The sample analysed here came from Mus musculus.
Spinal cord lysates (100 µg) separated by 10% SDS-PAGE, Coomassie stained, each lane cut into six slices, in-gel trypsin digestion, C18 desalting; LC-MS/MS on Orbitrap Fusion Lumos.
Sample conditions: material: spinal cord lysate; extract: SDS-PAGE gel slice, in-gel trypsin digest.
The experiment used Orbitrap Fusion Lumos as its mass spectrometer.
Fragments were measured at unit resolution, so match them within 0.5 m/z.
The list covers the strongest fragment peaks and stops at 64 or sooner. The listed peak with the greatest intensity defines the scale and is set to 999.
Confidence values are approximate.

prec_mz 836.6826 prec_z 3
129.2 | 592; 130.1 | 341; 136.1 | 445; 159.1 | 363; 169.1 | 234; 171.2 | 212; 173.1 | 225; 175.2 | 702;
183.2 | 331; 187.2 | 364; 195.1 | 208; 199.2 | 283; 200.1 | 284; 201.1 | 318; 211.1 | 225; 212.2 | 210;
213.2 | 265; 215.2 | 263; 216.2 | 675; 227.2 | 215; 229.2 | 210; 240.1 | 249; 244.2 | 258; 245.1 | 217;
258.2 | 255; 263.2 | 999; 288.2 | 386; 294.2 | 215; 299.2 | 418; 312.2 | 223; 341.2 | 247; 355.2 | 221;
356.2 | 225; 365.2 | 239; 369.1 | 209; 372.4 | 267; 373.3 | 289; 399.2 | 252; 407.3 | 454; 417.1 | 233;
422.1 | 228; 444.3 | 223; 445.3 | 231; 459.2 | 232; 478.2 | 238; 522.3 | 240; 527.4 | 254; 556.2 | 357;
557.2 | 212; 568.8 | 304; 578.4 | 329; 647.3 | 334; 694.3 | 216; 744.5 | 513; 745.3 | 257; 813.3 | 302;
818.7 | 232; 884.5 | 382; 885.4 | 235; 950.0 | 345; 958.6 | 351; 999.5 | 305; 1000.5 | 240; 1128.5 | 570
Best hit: SKT(ph)PPSNLS(ph)PIEDAS(ph)PTEELR (fair) or SKTPPS(ph)NLS(ph)PIEDAS(ph)PTEELR (speculative) or S(ph)KTPPSNLS(ph)PIEDAS(ph)PTEELR (speculative)
The site of the modification is ambiguous.
Annotation for the first candidate:
129.2 | 592 n/a; 130.1 | 341 n/a; 136.1 | 445 n/a; 159.1 | 363 n/a; 169.1 | 234 n/a; 171.2 | 212 n/a; 173.1 | 225 n/a; 175.2 | 702 y1;
183.2 | 331 n/a; 187.2 | 364 n/a; 195.1 | 208 n/a; 199.2 | 283 n/a; 200.1 | 284 n/a; 201.1 | 318 n/a; 211.1 | 225 n/a; 212.2 | 210 n/a;
213.2 | 265 n/a; 215.2 | 263 n/a; 216.2 | 675 b2; 227.2 | 215 n/a; 229.2 | 210 n/a; 240.1 | 249 n/a; 244.2 | 258 n/a; 245.1 | 217 n/a;
258.2 | 255 n/a; 263.2 | 999 n/a; 288.2 | 386 y2; 294.2 | 215 n/a; 299.2 | 418 b3-H3PO4; 312.2 | 223 n/a; 341.2 | 247 n/a; 355.2 | 221 n/a;
356.2 | 225 n/a; 365.2 | 239 n/a; 369.1 | 209 a3; 372.4 | 267 n/a; 373.3 | 289 n/a; 399.2 | 252 y3-H2O; 407.3 | 454 n/a; 417.1 | 233 y3;
422.1 | 228 n/a; 444.3 | 223 n/a; 445.3 | 231 n/a; 459.2 | 232 n/a; 478.2 | 238 n/a; 522.3 | 240 n/a; 527.4 | 254 n/a; 556.2 | 357 n/a;
557.2 | 212 n/a; 568.8 | 304 n/a; 578.4 | 329 n/a; 647.3 | 334 y5; 694.3 | 216 b7-H3PO4; 744.5 | 513 y6; 745.3 | 257 y6 iso1; 813.3 | 302 y7-H3PO4;
818.7 | 232 n/a; 884.5 | 382 y8-H3PO4; 885.4 | 235 y8-H3PO4 iso1; 950.0 | 345 n/a; 958.6 | 351 n/a; 999.5 | 305 n/a; 1000.5 | 240 n/a; 1128.5 | 570 n/a